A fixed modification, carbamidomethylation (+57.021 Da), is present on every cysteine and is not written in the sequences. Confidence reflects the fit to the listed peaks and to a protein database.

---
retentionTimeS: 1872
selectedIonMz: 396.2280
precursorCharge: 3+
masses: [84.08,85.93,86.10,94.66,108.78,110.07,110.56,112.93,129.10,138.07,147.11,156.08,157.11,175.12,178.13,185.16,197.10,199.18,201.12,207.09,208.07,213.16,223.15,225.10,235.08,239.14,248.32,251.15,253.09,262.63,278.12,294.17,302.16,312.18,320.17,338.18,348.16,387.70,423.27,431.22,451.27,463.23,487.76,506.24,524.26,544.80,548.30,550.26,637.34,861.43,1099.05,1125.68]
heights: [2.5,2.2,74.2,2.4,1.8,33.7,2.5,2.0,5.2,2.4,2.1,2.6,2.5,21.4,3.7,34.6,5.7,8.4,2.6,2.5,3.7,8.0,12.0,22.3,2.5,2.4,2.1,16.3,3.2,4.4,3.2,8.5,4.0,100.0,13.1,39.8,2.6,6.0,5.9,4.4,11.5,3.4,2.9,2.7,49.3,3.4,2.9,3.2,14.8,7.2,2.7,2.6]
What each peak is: [(175.12, "y1 +R"), (312.18, "y2 +H"), (524.26, "y4 +PD"), (262.63, "y4(2+)"), (637.34, "y5 +L"), (387.70, "y6(2+) +H"), (861.43, "y7 +S"), (431.22, "y7(2+)"), (487.76, "y8(2+) +I"), (213.16, "b2 +VL"), (157.11, "y1-18"), (294.17, "y2-18"), (506.24, "y4-18"), (185.16, "a2"), (197.10, "internal SH-28"), (201.12, "internal IS"), (207.09, "internal SH-18"), (223.15, "internal HL-28"), (225.10, "internal SH"), (251.15, "internal HL"), (253.09, "internal DH"), (320.17, "internal ISH-18"), (338.18, "internal ISH"), (451.27, "internal LISH"), (463.23, "internal HLPD"), (86.10, "L/I immonium"), (110.07, "H immonium")]
Putative peptide: VLISHLPDHR - 99%
Formula: C53H87N17O14
Calculated mass: 1185.6618 Da
Precursor error: +0.3 ppm
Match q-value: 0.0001
Source protein: phosphoenolpyruvate carboxykinase (GTP) (LOC115570473, A0A671VR66)
Protein positions: 230-239
Organism: Sparus aurata
Order not shown by the fragments: V1-L2, P7-D8

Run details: Source species: Sparus aurata. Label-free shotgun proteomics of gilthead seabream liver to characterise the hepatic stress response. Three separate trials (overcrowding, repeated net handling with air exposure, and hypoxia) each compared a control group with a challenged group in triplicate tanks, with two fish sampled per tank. Conditions of this sample: material: liver; trial: net handling; time: 45 days. Protein digestion was performed with trypsin. Instrument | Q Exactive.